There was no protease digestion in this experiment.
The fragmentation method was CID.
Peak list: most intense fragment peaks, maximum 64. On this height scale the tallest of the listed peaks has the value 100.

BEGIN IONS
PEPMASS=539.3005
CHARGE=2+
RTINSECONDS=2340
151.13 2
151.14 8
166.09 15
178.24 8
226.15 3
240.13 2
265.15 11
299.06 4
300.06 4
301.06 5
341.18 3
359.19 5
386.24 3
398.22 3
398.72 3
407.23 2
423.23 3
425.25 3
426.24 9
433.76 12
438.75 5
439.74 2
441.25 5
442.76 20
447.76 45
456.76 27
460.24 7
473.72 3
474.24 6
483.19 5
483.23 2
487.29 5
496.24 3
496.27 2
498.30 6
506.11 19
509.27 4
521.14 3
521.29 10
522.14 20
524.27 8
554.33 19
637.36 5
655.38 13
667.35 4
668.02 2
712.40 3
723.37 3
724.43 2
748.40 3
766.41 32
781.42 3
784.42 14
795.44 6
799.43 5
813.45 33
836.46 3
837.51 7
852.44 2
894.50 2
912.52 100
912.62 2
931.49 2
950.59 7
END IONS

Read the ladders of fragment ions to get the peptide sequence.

A precursor at m/z 539.3005 with charge 2+ means a neutral mass of 1076.586 Da.

The y ions, taken from the C-terminus, build up from water plus a proton (19.018):
y1 166.09: +147.07 = F
y2 265.15: +99.06 = V
y4 423.23: +158.08 = a gap, perhaps A + S, or G + T
y5 524.27: +101.04 = T
y6 637.36: +113.09 = L/I
y8 852.44: +215.08 = a gap, perhaps N + T, or Q + S
Delta mass, final y ion to intact peptide (MH+): 225.15 = a gap, perhaps K + P

Series: b; read from: N-terminus; start: a proton (1.007):
b2 226.15: +225.14 = a gap, perhaps K + P
b4 441.25: +215.10 = a gap, perhaps N + T, or Q + S
b5 554.33: +113.08 = L/I
b6 655.38: +101.05 = T
b7 712.40: +57.02 = G
b8 813.45: +101.05 = T
b9 912.52: +99.07 = V
From the last b ion up to MH+ less water: 147.06 = F

Result: <225.14><215.10>LTGTVF, incomplete where a mass is shown. Any L could be I.

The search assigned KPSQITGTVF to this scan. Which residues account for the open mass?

The gap of 225.14 is KP, calculated 225.148.
The gap of 215.10 is SQ, calculated 215.091.
Its calculated mass is 1076.587 Da, and the precursor gives 1076.586.

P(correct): 99%
Annotation:
- y1, 166.09
- b2, 226.15
- y2, 265.15
- internal TGTV, 359.19
- b8-H2O++, 398.22
- b8++, 407.23
- y4, 423.23
- internal PSQI, 426.24
- b4, 441.25
- b9-H2O++, 447.76
- b9++, 456.76
- y5, 524.27
- b5, 554.33
- y6, 637.36
- b6, 655.38
- b7, 712.40
- b8-H2O, 795.44
- b8, 813.45
- y8, 852.44
- b9-H2O, 894.50
- b9, 912.52
- y9-H2O, 931.49